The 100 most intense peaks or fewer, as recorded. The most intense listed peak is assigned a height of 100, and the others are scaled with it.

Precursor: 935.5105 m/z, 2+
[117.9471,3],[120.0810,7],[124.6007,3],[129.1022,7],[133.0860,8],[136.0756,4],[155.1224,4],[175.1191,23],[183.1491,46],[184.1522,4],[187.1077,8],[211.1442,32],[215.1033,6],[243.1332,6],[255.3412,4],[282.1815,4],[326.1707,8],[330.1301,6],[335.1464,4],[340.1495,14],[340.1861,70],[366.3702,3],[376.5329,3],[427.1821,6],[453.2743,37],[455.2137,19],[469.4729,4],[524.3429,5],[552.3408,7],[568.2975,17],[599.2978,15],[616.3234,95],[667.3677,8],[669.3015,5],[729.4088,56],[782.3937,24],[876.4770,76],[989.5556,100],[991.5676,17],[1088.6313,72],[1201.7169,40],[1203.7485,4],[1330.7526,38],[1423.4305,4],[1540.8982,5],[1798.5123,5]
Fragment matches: y1 (175.1191), y2 (335.1464), y5 (616.3234), y6 (729.4088), y7 (876.4770), y8 (989.5556), y9 (1088.6313), y10 (1201.7169), y11 (1330.7526), y13 (1540.8982), b2 (215.1033), b3 (330.1301), b4 (427.1821), b6 (669.3015), b7 (782.3937), y5-NH3 (599.2978), a2 (187.1077), internal PI-CO (183.1491), internal PI (211.1442), internal IE (243.1332), internal LPA (282.1815), internal DPI (326.1707), internal PIE (340.1861), internal PIEL (453.2743), internal DPIE (455.2137), internal PIELV (552.3408), immonium F (120.0810), internal PI-CO M+1 (184.1522)
Top hit: DVDPIELVLFLPALC[+57.0215]R - high
Calculated mass: 1869.0070 Da
Share of listed intensity explained: 88%
Precursor neutral mass: 1869.006 Da
Specificity: one end was not made by the enzyme
Order taken from the database: D1-V2, P12-L14

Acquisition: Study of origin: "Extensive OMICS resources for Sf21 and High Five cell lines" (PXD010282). Organisms in this study: Spodoptera frugiperda and Trichoplusia ni. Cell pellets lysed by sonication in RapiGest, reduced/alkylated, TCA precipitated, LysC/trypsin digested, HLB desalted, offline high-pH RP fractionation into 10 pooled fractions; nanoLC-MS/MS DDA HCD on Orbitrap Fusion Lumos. Sample conditions: strain: Sf21; material: cells; extract: tryptic peptides, high pH reversed-phase prefractionated; method: MaxQuant Andromeda peak list, HCD FTMS. The enzyme used for digestion was trypsin. Charge deconvolution was applied to those fragments whose charge was readable.